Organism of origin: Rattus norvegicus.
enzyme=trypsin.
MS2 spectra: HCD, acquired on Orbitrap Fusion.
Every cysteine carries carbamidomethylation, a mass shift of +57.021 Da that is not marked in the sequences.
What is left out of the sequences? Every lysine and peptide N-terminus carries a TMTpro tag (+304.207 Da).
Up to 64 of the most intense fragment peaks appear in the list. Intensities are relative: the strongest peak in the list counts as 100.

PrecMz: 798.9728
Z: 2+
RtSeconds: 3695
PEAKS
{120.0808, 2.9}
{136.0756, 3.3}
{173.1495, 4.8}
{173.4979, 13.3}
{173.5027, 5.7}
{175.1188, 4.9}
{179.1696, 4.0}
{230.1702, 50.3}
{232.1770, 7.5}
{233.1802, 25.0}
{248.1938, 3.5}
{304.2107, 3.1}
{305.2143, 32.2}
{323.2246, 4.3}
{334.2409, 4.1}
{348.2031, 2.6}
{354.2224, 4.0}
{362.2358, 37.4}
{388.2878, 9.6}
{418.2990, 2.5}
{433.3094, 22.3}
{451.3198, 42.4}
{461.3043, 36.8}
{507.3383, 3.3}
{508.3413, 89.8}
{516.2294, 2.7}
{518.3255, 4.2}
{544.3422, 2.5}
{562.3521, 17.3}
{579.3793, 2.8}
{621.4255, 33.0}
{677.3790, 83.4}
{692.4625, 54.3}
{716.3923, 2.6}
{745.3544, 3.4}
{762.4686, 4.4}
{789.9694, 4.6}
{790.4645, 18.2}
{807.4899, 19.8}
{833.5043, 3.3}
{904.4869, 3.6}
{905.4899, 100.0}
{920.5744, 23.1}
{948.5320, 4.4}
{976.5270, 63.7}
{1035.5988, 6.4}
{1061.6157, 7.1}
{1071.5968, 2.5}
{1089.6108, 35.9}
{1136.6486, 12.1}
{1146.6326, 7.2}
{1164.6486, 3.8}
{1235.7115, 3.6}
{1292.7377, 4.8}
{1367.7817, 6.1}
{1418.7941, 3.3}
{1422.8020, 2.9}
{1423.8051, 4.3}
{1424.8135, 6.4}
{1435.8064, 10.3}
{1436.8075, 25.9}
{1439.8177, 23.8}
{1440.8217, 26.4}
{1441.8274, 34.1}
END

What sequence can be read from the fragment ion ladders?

The neutral mass is 1595.931 Da for the 2+ precursor at m/z 798.9728.

Series: y; read from: C-terminus; start: water plus a proton (19.018):
y1 451.3198: +432.3020 = K(+304.21)
y2 508.3413: +57.0215 = G
y3 621.4255: +113.0842 = L/I
y4 692.4625: +71.0370 = A
y5 807.4899: +115.0274 = D
y6 920.5744: +113.0845 = L/I
y7 1035.5988: +115.0244 = D
y8 1136.6486: +101.0498 = T
y9 1235.7115: +99.0629 = V
Mass difference, last y ion to MH+: 361.23 = G with the terminal +304.21

From the N-terminus, the b series, with one proton (1.007) as its origin:
b1 362.2358: +361.2285 = G with the terminal +304.21
b2 461.3043: +99.0685 = V
b3 562.3521: +101.0478 = T
b4 677.3790: +115.0269 = D
b5 790.4645: +113.0855 = L/I
b6 905.4899: +115.0254 = D
b7 976.5270: +71.0371 = A
b8 1089.6108: +113.0838 = L/I
b9 1146.6326: +57.0218 = G
Step from the final b ion to the whole peptide (MH+ - H2O): 432.30 = K(+304.21)

Match = GVTDLDAIGK, mass (calc.) = 1595.938 Da. Caveat: nothing in these steps tells L from I.

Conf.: confident, 99%
Peak identities: 305.2143 (tag ion), 334.2409 (a1), 362.2358 (b1), 433.3094 (a2), 451.3198 (y1), 461.3043 (b2), 508.3413 (y2), 544.3422 (b3-H2O), 562.3521 (b3), 621.4255 (y3), 677.3790 (b4), 692.4625 (y4), 762.4686 (a5), 789.9694 (precursor-H2O++), 790.4645 (b5), 807.4899 (y5), 905.4899 (b6), 920.5744 (y6), 948.5320 (a7), 976.5270 (b7), 1035.5988 (y7), 1061.6157 (a8), 1071.5968 (b8-H2O), 1089.6108 (b8), 1136.6486 (y8), 1146.6326 (b9), 1235.7115 (y9)